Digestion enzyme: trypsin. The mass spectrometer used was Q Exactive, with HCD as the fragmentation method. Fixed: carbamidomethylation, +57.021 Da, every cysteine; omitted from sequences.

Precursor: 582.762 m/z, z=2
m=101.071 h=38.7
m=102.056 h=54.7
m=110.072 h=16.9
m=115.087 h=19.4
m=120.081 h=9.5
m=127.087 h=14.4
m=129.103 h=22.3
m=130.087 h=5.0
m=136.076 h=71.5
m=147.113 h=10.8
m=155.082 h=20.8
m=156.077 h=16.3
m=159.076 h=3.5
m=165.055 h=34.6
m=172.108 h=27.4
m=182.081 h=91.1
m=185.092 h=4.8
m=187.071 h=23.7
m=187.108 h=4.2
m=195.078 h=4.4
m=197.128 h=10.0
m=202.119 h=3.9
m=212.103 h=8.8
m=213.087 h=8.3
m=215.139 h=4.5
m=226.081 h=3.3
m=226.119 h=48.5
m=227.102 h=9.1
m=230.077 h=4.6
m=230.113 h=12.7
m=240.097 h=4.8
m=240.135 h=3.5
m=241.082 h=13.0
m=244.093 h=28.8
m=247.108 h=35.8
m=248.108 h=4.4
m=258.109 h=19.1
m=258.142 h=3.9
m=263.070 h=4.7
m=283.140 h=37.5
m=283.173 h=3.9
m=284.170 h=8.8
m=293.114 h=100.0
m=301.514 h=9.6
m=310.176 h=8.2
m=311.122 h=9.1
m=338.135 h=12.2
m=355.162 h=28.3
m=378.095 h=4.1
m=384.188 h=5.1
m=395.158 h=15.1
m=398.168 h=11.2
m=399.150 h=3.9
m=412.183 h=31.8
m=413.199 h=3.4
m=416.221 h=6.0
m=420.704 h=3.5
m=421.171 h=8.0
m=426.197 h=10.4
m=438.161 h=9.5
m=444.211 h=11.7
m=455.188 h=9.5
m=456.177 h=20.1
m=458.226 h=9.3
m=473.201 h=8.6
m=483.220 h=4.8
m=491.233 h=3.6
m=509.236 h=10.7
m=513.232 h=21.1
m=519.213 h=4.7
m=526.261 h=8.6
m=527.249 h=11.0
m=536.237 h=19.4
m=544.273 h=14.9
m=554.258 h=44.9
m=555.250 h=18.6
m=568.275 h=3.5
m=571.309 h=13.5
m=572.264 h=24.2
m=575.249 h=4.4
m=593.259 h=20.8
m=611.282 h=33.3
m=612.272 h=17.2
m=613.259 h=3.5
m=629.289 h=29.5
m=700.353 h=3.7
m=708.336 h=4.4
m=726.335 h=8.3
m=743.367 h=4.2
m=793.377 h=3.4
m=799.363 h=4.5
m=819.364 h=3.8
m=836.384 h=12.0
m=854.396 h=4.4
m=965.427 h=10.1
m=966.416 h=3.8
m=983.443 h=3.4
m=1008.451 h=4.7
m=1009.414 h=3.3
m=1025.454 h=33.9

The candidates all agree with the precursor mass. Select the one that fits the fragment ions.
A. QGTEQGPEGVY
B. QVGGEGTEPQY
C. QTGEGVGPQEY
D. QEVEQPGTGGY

Option C: QTGEGVGPQEY. Matched b and y ions per candidate: 2 for A, 4 for B, 11 for C and 3 for D.

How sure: 99%
Peak identities:
- 182.081: y_1+
- 311.122: y_2+
- 536.237: y_4+
- 593.259: y_5+
- 230.113: b_2+
- 473.201: b_5+
- 572.264: b_6+
- 629.289: b_7+
- 726.335: b_8+
- 854.396: b_9+
- 983.443: b_10+
- 293.114: y_2-H2O+
- 421.171: y_3-H2O+
- 519.213: y_4-NH3+
- 575.249: y_5-H2O+
- 212.103: b_2-H2O+
- 213.087: b_2-NH3+
- 398.168: b_4-H2O+
- 399.150: b_4-NH3+
- 455.188: b_5-H2O+
- 456.177: b_5-NH3+
- 554.258: b_6-H2O+
- 555.250: b_6-NH3+
- 611.282: b_7-H2O+
- 612.272: b_7-NH3+
- 708.336: b_8-H2O+
- 836.384: b_9-H2O+
- 965.427: b_10-H2O+
- 966.416: b_10-NH3+
- 101.071: a_1+
- 202.119: a_2+
- 544.273: a_6+
- 127.087: internal GP-CO
- 155.082: internal GP
- 159.076: internal TG
- 187.071: internal GE
- 226.081: internal GEG-H2O
- 226.119: internal PQ
- 240.097: internal QE-H2O
- 244.093: internal GEG
- 258.109: internal QE
- 283.140: internal GPQ
- 355.162: internal PQE
- 412.183: internal GPQE
- 102.056: imm. E
- 136.076: imm. Y